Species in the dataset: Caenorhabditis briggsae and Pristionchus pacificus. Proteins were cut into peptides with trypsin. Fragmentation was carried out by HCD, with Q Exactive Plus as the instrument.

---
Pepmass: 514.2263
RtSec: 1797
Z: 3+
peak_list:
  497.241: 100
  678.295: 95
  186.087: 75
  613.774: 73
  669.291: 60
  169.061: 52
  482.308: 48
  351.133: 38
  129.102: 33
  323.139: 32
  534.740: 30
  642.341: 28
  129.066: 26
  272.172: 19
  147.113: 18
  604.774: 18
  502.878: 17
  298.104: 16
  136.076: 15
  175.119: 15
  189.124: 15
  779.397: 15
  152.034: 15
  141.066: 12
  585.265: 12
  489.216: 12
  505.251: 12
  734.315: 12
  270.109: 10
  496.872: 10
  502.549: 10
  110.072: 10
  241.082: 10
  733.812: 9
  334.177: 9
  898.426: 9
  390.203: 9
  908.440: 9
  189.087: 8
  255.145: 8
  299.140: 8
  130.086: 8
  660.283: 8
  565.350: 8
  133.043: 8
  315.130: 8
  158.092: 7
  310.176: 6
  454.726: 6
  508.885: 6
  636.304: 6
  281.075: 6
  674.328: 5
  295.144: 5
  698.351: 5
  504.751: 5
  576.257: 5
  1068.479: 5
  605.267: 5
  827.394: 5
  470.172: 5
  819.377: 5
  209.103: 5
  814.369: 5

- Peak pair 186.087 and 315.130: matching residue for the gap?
  gap=129.043; residue=glutamate (E); residue mass=129.043

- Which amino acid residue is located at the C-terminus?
  Arginine, R.

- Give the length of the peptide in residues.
  Number of residues: 13.

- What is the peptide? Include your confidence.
    GQEGTC(cam)EHC(cam)PLPR (prob. 0.99)

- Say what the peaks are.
  175.119 [y1] | 272.172 [y2] | 482.308 [y4] | 642.341 [y5] | 779.397 [y6] | 390.203 [y6^2+] | 908.440 [y7] | 454.726 [y7^2+] | 1068.479 [y8] | 534.740 [y8^2+] | 585.265 [y9^2+] | 613.774 [y10^2+] | 678.295 [y11^2+] | 186.087 [b2] | 315.130 [b3] | 255.145 [y2-NH3] | 576.257 [y9-H2O^2+] | 604.774 [y10-H2O^2+] | 605.267 [y10-NH3^2+] | 669.291 [y11-H2O^2+] | 733.812 [y12-NH3^2+] | 169.061 [b2-NH3] | 298.104 [b3-NH3] | 158.092 [a2] | 110.072 [imm(H)] | 133.043 [imm(C(cam))] | 734.315 [y12-NH3^2+ isotope]

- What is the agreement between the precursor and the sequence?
  Taking 514.2259 as the calculated m/z, the error equals +0.8 ppm.